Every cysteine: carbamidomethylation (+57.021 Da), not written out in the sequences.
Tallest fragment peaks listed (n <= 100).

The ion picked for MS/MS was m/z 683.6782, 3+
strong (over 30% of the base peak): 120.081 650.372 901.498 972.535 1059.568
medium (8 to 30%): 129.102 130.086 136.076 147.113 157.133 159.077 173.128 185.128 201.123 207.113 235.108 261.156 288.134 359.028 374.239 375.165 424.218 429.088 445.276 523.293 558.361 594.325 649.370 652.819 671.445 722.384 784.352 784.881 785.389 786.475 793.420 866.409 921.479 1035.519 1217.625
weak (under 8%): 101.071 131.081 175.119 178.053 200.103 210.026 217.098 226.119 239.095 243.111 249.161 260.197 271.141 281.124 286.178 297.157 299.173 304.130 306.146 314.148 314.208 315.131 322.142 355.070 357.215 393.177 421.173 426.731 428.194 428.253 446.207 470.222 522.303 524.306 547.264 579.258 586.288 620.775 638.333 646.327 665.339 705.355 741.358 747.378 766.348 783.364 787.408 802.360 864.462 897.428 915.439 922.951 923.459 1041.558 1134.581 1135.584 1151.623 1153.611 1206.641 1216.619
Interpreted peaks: Q immonium at 101.071 | y1-H2O at 129.102 | y1-NH3 at 130.086 | y2++ at 131.081 | Y immonium at 136.076 | y1 at 147.113 | a2 at 157.133 | b2 at 185.128 | int(GAA) at 200.103 | int(NGA) at 243.111 | y2 at 261.156 | int(VNG) at 271.141 | b3 at 286.178 | int(QAV) at 299.173 | int(NGAA) at 314.148 | int(NAQ[+0.9840]) at 315.131 | y3 at 424.218 | y4 at 523.293 | b6 at 586.288 | y5 at 594.325 | y6-NH3 at 705.355 | y6 at 722.384 | b8-H2O at 784.352 | y7 at 793.420 | b8 at 802.360 | y8 at 864.462 | b9-H2O at 897.428 | b9 at 915.439 | y9 at 921.479 | y10 at 1035.519 | y11 at 1134.581 | y11 isotope at 1135.584
Best candidate: ALTDNAQ[+0.9840]SLVNGAAQAVYNK
Posterior probability: 70%
Other contenders: ALTDN[+0.9840]AQSLVNGAAQAVYNK (25%)
Source protein: C-phycocyanin alpha subunit (cpcA, Q54715) | Location: 43-62

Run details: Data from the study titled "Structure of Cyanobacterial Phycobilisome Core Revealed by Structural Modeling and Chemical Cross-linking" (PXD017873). Sample from Synechocystis sp. PCC 6803 substr. GT-S. Proteins were digested with trypsin. MS used: Q Exactive HF.